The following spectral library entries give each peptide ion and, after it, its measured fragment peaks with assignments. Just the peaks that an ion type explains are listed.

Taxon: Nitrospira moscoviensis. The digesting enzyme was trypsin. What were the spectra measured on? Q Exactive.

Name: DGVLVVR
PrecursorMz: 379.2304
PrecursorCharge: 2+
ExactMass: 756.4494
peaks:
  - mz: 72.0812
    intensity: 100.0
    ion: "immonium V"
  - mz: 86.0966
    intensity: 19.0
    ion: "immonium L/I"
  - mz: 88.0395
    intensity: 5.1
    ion: "a1"
  - mz: 129.1018
    intensity: 7.0
    ion: "GV-CO internal"
  - mz: 145.0601
    intensity: 5.8
    ion: "a2"
  - mz: 157.0962
    intensity: 1.5
    ion: "GV internal"
  - mz: 158.0916
    intensity: 3.0
    ion: "y1-NH3"
  - mz: 171.1484
    intensity: 1.3
    ion: "VV-CO internal"
  - mz: 173.0550
    intensity: 9.8
    ion: "b2"
  - mz: 175.1181
    intensity: 20.5
    ion: "y1"
  - mz: 185.1641
    intensity: 8.3
    ion: "VL-CO internal"
  - mz: 199.1435
    intensity: 2.1
    ion: "VV internal"
  - mz: 213.1587
    intensity: 7.1
    ion: "VL internal"
  - mz: 243.6720
    intensity: 1.4
    ion: "y4^2"
  - mz: 244.1281
    intensity: 7.1
    ion: "a3"
  - mz: 257.1596
    intensity: 9.5
    ion: "y2-NH3"
  - mz: 272.1231
    intensity: 8.2
    ion: "b3"
  - mz: 274.1862
    intensity: 9.8
    ion: "y2"
  - mz: 312.2268
    intensity: 1.2
    ion: "VLV internal"
  - mz: 373.2538
    intensity: 23.2
    ion: "y3"
  - mz: 469.3090
    intensity: 1.7
    ion: "y4-NH3"
  - mz: 486.3375
    intensity: 48.0
    ion: "y4"
  - mz: 585.4059
    intensity: 3.1
    ion: "y5"
Probability: 99%

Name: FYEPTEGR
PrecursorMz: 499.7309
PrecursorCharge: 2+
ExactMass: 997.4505
peaks:
  - mz: 70.0655
    intensity: 15.0
    ion: "immonium P"
  - mz: 74.0604
    intensity: 6.4
    ion: "immonium T"
  - mz: 84.0445
    intensity: 5.0
    ion: "immonium E-H2O"
  - mz: 102.0549
    intensity: 9.8
    ion: "immonium E"
  - mz: 112.0868
    intensity: 5.0
    ion: "immonium R-NH3"
  - mz: 120.0804
    intensity: 100.0
    ion: "immonium F"
  - mz: 136.0751
    intensity: 90.7
    ion: "immonium Y"
  - mz: 157.1081
    intensity: 1.9
    ion: "y1-H2O"
  - mz: 158.0912
    intensity: 5.1
    ion: "y1-NH3"
  - mz: 171.1120
    intensity: 3.8
    ion: "PT-CO internal"
  - mz: 175.1180
    intensity: 17.2
    ion: "y1"
  - mz: 181.0964
    intensity: 4.9
    ion: "PT-H2O internal"
  - mz: 187.0707
    intensity: 2.9
    ion: "EG internal"
  - mz: 199.1064
    intensity: 2.3
    ion: "PT internal"
  - mz: 213.0862
    intensity: 1.7
    ion: "TE-H2O internal"
  - mz: 215.1134
    intensity: 2.3
    ion: "y2-NH3"
  - mz: 231.0962
    intensity: 1.8
    ion: "TE internal"
  - mz: 232.1392
    intensity: 26.7
    ion: "y2"
  - mz: 265.1164
    intensity: 7.4
    ion: "YE-CO internal"
  - mz: 280.1450
    intensity: 10.4
    ion: "y5^2"
  - mz: 283.1425
    intensity: 95.3
    ion: "a2"
  - mz: 288.1177
    intensity: 1.9
    ion: "TEG internal"
  - mz: 293.1119
    intensity: 6.3
    ion: "YE internal"
  - mz: 311.1374
    intensity: 19.7
    ion: "b2"
  - mz: 361.1809
    intensity: 6.8
    ion: "y3"
  - mz: 462.2256
    intensity: 7.7
    ion: "y4"
  - mz: 541.2673
    intensity: 3.9
    ion: "y5-H2O"
  - mz: 542.2582
    intensity: 5.7
    ion: "y5-NH3"
  - mz: 559.2804
    intensity: 82.9
    ion: "y5"
  - mz: 670.3122
    intensity: 10.9
    ion: "y6-H2O"
  - mz: 688.3226
    intensity: 25.0
    ion: "y6"
  - mz: 851.3889
    intensity: 8.4
    ion: "y7"
Probability: 99%